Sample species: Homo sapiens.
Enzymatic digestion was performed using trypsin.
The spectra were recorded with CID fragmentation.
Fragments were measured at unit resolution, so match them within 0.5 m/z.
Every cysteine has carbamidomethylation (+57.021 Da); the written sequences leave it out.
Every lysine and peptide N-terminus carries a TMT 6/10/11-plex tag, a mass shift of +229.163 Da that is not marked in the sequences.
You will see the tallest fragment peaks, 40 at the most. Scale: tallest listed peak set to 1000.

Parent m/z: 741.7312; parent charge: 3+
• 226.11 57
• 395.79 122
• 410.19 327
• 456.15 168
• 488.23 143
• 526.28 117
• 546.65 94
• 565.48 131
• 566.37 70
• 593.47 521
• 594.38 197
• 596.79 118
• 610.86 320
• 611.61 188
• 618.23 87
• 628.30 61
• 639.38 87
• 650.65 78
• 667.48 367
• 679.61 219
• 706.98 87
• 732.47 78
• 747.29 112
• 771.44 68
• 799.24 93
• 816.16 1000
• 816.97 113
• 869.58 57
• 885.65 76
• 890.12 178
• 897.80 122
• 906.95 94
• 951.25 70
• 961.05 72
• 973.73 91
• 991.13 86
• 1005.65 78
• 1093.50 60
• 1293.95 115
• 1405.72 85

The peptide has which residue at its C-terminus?
Arginine, R.

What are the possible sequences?
LIHPQLCELCIEALER
Assignment confidence: 0.99

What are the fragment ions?
b5++ (410.19), b2+ (456.15), y4+ (488.23), b7++ (546.65), a3+ (565.48), b3+ (593.47), b3+ isotope (594.38), b8++ (610.86), b9++ (667.48), b10++ (747.29), y13++ (816.16), y7+ (890.12), y11+ (1405.72)